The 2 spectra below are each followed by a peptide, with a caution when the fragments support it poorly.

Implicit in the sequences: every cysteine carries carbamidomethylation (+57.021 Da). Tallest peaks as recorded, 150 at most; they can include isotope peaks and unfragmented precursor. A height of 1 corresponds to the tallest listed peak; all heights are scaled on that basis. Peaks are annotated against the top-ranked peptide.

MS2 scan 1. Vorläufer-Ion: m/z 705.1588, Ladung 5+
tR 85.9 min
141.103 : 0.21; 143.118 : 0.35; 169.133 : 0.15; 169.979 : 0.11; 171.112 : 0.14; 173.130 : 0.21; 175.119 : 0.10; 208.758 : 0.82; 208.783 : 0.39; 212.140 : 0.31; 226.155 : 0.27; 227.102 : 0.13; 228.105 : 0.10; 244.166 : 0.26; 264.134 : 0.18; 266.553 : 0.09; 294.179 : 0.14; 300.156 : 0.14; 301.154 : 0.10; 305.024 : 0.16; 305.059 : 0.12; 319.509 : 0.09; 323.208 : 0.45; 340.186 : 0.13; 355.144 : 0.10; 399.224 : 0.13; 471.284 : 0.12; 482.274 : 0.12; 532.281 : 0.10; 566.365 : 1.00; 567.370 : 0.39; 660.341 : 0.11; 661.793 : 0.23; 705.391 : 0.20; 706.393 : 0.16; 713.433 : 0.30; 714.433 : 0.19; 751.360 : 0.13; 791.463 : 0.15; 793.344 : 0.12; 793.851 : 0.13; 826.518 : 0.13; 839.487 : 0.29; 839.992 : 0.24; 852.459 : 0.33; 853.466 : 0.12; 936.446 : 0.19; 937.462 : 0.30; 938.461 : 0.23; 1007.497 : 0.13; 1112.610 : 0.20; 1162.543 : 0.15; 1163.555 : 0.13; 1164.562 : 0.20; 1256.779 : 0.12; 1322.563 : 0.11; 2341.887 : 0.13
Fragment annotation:
ion	m/z
y2	244.166
y5	566.365
y6	713.433
y7	826.518
y16^2+	839.487
b9	1162.543
b10	1322.563
y2-18	226.155
a2	173.130
internal PPV	294.179
internal PPK	323.208
internal CPP	355.144
y5 isotope	567.370
y6 isotope	714.433
y16^2+ isotope	839.992
b9 isotope	1163.555
Rank 1: TVERKCCVECPPCPAPPVAGPSVFLFPPKPK, 0.60
Neutral mass: 3520.758 Da

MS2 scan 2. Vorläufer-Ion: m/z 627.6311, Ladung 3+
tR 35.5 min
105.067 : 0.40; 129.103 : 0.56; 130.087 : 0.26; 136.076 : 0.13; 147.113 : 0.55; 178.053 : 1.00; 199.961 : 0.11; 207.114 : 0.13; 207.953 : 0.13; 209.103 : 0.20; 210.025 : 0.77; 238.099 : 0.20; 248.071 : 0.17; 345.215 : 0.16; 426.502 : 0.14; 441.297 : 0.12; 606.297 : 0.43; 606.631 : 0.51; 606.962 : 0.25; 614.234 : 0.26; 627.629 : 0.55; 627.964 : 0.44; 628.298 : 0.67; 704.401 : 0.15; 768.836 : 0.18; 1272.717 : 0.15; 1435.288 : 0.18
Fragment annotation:
ion	m/z
y1	147.113
y3	345.215
y6	704.401
b2	248.071
b6	614.234
b13^2+	768.836
y1-18	129.103
y1-17	130.087
prec-64^3+	606.297
prec^3+	627.629
Imm-Y	136.076
prec-64^3+ isotope	606.631
prec-64^3+ 2nd isotope	606.962
prec^3+ isotope	627.964
prec^3+ 2nd isotope	628.298
Rank 1: SCGTHAPYM(+15.99)RPVYPTK, 0.70
Neutral mass: 1879.871 Da

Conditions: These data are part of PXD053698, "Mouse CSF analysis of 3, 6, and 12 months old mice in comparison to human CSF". The study covers Homo sapiens and Mus musculus. The study develops an improved cisterna magna sampling method that yields larger volumes of blood-free cerebrospinal fluid from individual mice. Mouse CSF from wild-type mice at 3, 6 and 12 months, including repeated sampling of the same mice, was profiled by label-free proteomics and compared with human CSF from subjects without neurological disease. 5 µl CSF digested with LysC/trypsin in deoxycholate buffer, reduced/alkylated, STAGE-tip C18 desalted; nanoLC C18 30 cm column, 200 min gradient, Q Exactive top-10 data-dependent acquisition, label-free quantification. The proteins were cleaved with trypsin. MS/MS on Q Exactive, fragmentation by HCD.